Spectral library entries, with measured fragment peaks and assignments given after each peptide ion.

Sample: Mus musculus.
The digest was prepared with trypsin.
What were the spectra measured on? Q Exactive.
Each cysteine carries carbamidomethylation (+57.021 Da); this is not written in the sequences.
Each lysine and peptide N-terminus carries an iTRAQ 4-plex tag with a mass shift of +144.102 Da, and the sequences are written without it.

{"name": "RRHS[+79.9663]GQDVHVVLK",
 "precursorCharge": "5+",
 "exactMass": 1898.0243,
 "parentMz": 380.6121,
 "mz_array": [110.072,145.109,166.061,171.149,185.165,189.464,199.144,209.140,220.108,221.802,228.181,237.134,239.162,246.193,274.164,275.178,283.691,291.215,293.663,293.914,297.689,301.198,316.164,321.838,327.842,332.200,336.203,354.497,360.710,385.541,391.216,400.548,404.299,410.742,415.290,416.227,423.874,424.740,433.254,446.261,455.267,457.311,461.241,465.227,473.247,473.740,481.252,481.753,482.253,491.259,503.368,509.279,517.790,522.730,523.275,531.242,531.788,540.792,566.778,580.776,586.320,591.806,600.317,602.435],
 "intensity_array": [100,3,1,4,2,3,1,2,1,2,1,3,2,3,2,1,2,34,2,2,2,1,1,5,1,5,1,4,2,1,4,1,30,2,1,1,1,2,1,3,1,1,1,2,2,11,1,2,43,13,10,2,8,3,2,22,9,2,3,5,3,1,5,2],
 "label": ["immonium H","tag ion","","internal-VV-CO","","","internal-VV","internal-VH-CO","","","","internal-VH","","","","","","y1","","","b3^2+","","","","","b4-H3PO4^2+","internal-VHV","b7^3+","b5-H3PO4^2+","","","","y2","","","","","b6-H3PO4^2+","","","","b2","","","","","","","b7-H3PO4^2+","","y3","","","b7-NH3^2+","","b7^2+","b8-H3PO4^2+","","","b8^2+","","","b9-H3PO4^2+","y4"]}
Confidence: 0.99

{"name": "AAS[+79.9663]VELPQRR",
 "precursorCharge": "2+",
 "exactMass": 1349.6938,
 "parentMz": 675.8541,
 "mz_array": [112.087,136.076,145.109,145.114,157.108,158.092,167.082,175.119,188.150,216.145,218.161,226.119,246.157,287.183,340.198,356.205,374.215,382.219,414.248,427.280,455.274,495.304,496.301,539.304,548.816,556.330,566.309,584.316,596.850,602.327,605.855,609.384,611.277,617.860,618.353,626.310,626.365,626.866,635.871,652.391,669.411,697.402,715.412,738.425,837.371,838.378,907.396,924.523,934.506,949.523,952.520,966.546,995.563,1006.467,1020.563,1037.585,1048.591,1066.600,1078.609,1091.596,1096.625,1107.515,1108.621,1125.514],
 "intensity_array": [17,4,16,6,4,5,4,86,10,15,9,4,9,7,5,23,5,6,12,7,15,4,9,9,13,10,7,23,10,8,15,5,9,7,45,11,7,100,15,5,9,12,8,5,6,14,5,4,5,7,9,5,6,10,7,7,7,10,9,11,5,19,7,4],
 "label": ["immonium R-NH3","","tag ion","","y1-H2O","y1-NH3","","y1","a1","b1","","internal-PQ","","b2","","b3-H3PO4","","internal-PQR","","","b4-H3PO4","internal-LPQR","","y4-NH3","","y4","","b5-H3PO4","","","","","","","","","","prec-H3PO4^2+","","y5-NH3","y5","b6-H3PO4","","","","","","","","","","y8-H3PO4","","","","y9-H3PO4","","","b9-H3PO4","","","","",""]}
Confidence: 0.99

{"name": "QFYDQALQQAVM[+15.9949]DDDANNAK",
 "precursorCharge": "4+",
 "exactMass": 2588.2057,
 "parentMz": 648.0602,
 "mz_array": [101.071,110.072,120.081,124.039,129.066,131.118,136.076,143.118,145.109,145.114,146.093,155.081,157.134,166.086,175.119,182.093,199.072,200.103,212.067,228.182,231.061,239.114,239.162,240.098,242.150,244.093,247.111,257.124,263.070,273.168,291.215,293.125,299.171,301.198,311.136,328.161,362.252,378.097,379.766,382.208,410.203,420.237,459.269,476.294,493.124,555.305,556.286,573.312,583.300,590.338,624.129,644.348,661.373,698.327,715.353,759.372,776.400,798.390,826.385,897.422,989.426,1006.454,1010.502,1072.469],
 "intensity_array": [45,9,11,4,19,4,18,10,27,8,9,4,4,22,4,7,8,9,4,8,7,14,7,21,16,4,9,12,16,25,100,4,5,4,25,9,67,8,7,8,5,36,8,29,14,12,12,16,25,21,9,8,15,76,29,4,4,8,78,76,4,8,15,7],
 "label": ["immonium Q","","immonium F","","","","immonium Y","","tag ion","","","","","","","","","internal-QA","","","internal-DD","","","","internal-LQ","internal-DQ","internal-VM[+15.9949]","internal-QQ","internal-M[+15.9949]D","b1","y1","","internal-QAV","","","internal-QQA","y2","internal-M[+15.9949]DD","","","","b2","y3-NH3","y3","internal-M[+15.9949]DDD","a3","","y4-NH3","b3","y4","","y5-NH3","y5","b4","","y6-NH3","y6","a5","b5","b6","y8-NH3","y8","b7",""]}
Confidence: 0.99

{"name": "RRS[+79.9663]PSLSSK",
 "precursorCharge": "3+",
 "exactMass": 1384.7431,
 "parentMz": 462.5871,
 "mz_array": [104.111,110.072,112.087,139.087,145.109,145.114,157.098,157.108,167.056,167.082,175.119,179.065,185.092,196.108,198.107,199.101,208.149,213.087,222.124,226.622,229.160,253.093,255.157,263.670,282.168,290.192,291.215,332.206,341.212,355.713,359.029,377.744,378.247,386.257,395.696,397.195,423.926,424.255,426.271,429.595,429.930,434.784,435.933,460.781,465.280,469.296,480.233,489.292,497.806,502.300,508.292,510.813,555.319,563.829,572.340,577.826,578.365,581.346,586.336,586.839,603.847,665.395,754.481,762.449],
 "intensity_array": [9,68,19,8,21,9,8,14,22,14,31,12,14,10,11,15,16,14,9,16,16,23,16,43,12,19,33,36,12,10,100,22,39,10,14,25,12,32,12,9,71,30,96,11,62,10,13,14,45,14,9,23,19,8,14,9,19,8,11,13,14,16,9,21],
 "label": ["","","immonium R-NH3","","tag ion","","","","","","","","","","","","","","","","b2^2+","","","b3-H3PO4^2+","","","y1","","","b5-H3PO4^2+","","","y2","","b5-H2O^2+","","","","","","prec-H3PO4^3+","","","","y3","","","","","","","","","","","","y4","","","","","y5","","y6"]}
Confidence: 0.98

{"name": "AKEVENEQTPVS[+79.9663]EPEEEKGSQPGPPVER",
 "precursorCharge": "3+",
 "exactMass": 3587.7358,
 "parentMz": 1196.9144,
 "mz_array": [101.071,102.055,145.109,175.119,197.128,228.183,291.215,367.197,395.193,480.274,488.344,531.299,537.304,544.796,553.814,580.310,589.394,595.332,597.336,599.366,608.825,617.385,637.335,648.362,650.340,654.358,659.347,688.458,703.877,712.885,716.453,751.409,777.406,841.921,845.495,881.445,890.453,946.469,959.540,966.497,989.493,989.982,1023.525,1029.497,1079.536,1087.544,1089.585,1138.064,1158.594,1164.259,1216.642,1273.667,1295.721,1299.674,1317.684,1423.673,1553.808,1635.787,1665.824,1674.321,1779.899,2174.078,2176.068,3399.335],
 "intensity_array": [5,5,16,40,6,6,4,15,13,7,18,12,4,25,6,6,12,5,17,4,33,49,5,16,4,6,6,5,6,15,36,100,6,4,25,6,69,6,31,13,5,13,30,5,9,38,13,5,7,22,31,6,6,14,15,12,5,5,7,13,24,6,5,5],
 "label": ["immonium Q","immonium E","tag ion","y1","internal-PV","","","","","b6^2+","b2","","","b7^2+","","y5-NH3","a3","","y5","","b8^2+","b3","y6-NH3","y11^2+","b9-H2O^2+","y6","b9^2+","a4","y12-H2O^2+","y12^2+","b4","y7","y13^2+","y14^2+","b5","y15-H2O^2+","y15^2+","y16-NH3^2+","b6","y9","y17-H3PO4^2+","","y10","","","y19-H3PO4^2+","","y20-H3PO4^2+","","prec-H3PO4^3+","b8","","y11","b9-H2O","b9","","y13","","y14-NH3","","y15","y19-H3PO4","",""]}
Confidence: 0.99

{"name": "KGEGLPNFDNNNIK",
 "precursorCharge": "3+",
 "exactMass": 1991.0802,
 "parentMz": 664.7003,
 "mz_array": [120.081,136.076,141.102,145.108,145.114,167.081,169.097,175.119,184.108,185.093,210.110,212.067,212.103,228.183,229.093,234.124,263.104,291.214,301.199,302.189,314.150,316.701,330.204,330.699,359.170,364.238,372.241,372.744,373.224,373.245,377.144,387.242,388.268,404.299,414.283,435.733,448.347,457.171,474.197,478.790,484.291,492.790,501.317,502.581,518.342,603.372,623.838,632.388,658.389,659.387,660.392,729.398,743.479,745.481,746.425,771.471,772.471,773.476,844.426,861.451,984.568,1008.521,1123.564,1133.527],
 "intensity_array": [59,14,4,18,6,16,4,15,7,4,4,5,57,5,7,6,4,100,7,15,5,6,4,61,4,4,5,5,5,92,5,52,14,49,5,7,6,12,11,5,5,32,6,4,25,22,11,21,5,12,78,11,5,75,15,5,6,73,12,17,14,6,6,5],
 "label": ["immonium F","","","tag ion","","","","","internal-PN-CO","","","","internal-PN","","internal-NN","","internal-FD","y1","","b3^2+","","y4^2+","","b4^2+","internal-PNF","","","","","","internal-NFD","b5^2+","","y2","","","","","internal-PNFD","","","b7^2+","y3-NH3","","y3","b3","b9^2+","y4","","","b4","y5-NH3","","a5","y5","","","b5","y6-NH3","y6","b7","y7","",""]}
Confidence: 0.99